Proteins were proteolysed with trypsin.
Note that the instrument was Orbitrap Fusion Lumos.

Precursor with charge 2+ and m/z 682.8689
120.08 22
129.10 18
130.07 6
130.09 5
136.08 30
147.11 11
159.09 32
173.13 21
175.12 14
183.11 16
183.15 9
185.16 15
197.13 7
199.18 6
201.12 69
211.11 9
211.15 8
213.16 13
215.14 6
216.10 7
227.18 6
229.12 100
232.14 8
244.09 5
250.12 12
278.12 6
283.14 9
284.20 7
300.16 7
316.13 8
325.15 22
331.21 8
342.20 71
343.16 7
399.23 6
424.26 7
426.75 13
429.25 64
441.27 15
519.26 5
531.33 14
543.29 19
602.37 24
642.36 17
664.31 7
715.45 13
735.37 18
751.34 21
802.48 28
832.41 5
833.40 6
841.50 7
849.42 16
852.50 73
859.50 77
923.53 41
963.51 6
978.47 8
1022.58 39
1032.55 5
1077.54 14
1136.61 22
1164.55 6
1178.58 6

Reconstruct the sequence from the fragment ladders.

Precursor m/z = 682.8689, charge = 2+, neutral mass = 1363.723 Da.

y series, C-terminal residue first, counted from water plus a proton (19.018):
y1 175.12: +156.10 = R
y2 232.14: +57.02 = G
y3 331.21: +99.07 = V
y5 531.33: +200.12 = a gap, perhaps L/I + S, or T + V
y6 602.37: +71.04 = A
y7 715.45: +113.08 = L/I
y8 802.48: +87.03 = S
y9 859.50: +57.02 = G
y10 1022.58: +163.08 = Y
y11 1136.61: +114.03 = N
From the final y ion to the full peptide (MH+): 228.12 = a gap, perhaps D + L/I, or E + V

Take a proton (1.007) as the start and read the b series from the N-terminus:
b2 229.12: +228.11 = a gap, perhaps D + L/I, or E + V, or M + P
b3 343.16: +114.04 = N

Partial sequence: [228.11 Da]NYGSLA[200.12 Da]VGR. L is written for L/I.

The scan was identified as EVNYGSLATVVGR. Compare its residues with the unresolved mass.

EV accounts for the 228.11 gap (calc. 228.111).
TV accounts for the 200.12 gap (calc. 200.116).
Calculated mass 1363.710 Da; observed 1363.723 Da.

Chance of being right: 0.90
Marked peaks: 136.08 = imm(Y) | 175.12 = y1 | 201.12 = a2 | 211.11 = b2-H2O | 229.12 = b2 | 232.14 = y2 | 250.12 = NY-CO internal | 278.12 = NY internal | 325.15 = b3-H2O | 331.21 = y3 | 343.16 = b3 | 531.33 = y5 | 602.37 = y6 | 715.45 = y7 | 802.48 = y8 | 841.50 = y9-H2O | 859.50 = y9 | 1022.58 = y10 | 1136.61 = y11